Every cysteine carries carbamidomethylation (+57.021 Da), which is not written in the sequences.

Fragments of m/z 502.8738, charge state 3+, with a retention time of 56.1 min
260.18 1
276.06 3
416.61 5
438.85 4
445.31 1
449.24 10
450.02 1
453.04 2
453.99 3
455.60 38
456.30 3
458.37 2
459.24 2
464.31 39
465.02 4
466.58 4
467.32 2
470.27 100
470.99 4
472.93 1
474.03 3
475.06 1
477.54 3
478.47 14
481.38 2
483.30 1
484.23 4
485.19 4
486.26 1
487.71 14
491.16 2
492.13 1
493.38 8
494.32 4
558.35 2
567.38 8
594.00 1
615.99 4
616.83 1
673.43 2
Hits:
1. YPDHLHISTS[Phospho]PC: 0.40
2. YPDHLHIS[Phospho]TSPC: 0.10
3. YPDHLHIST[Phospho]SPC: 0.05
4. something else: 0.45
These differ only in where the modification sits.
Observed mass: 1505.600 Da
Explained peaks (first sequence): 276.06 y2; 438.85 b7^2; 567.38 b10-H3PO4^2; 615.99 b11-H3PO4^2; 470.27 precursor-H3PO4^3

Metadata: Sample: Mus musculus. The sample: material: hippocampus; time: 9 months of age; extract: TiO2-enriched phosphopeptides. Digestion was done with trypsin. The instrument in this experiment was LTQ Orbitrap Elite; ions were fragmented by CID. Expect fragment mass errors of up to 0.5 m/z.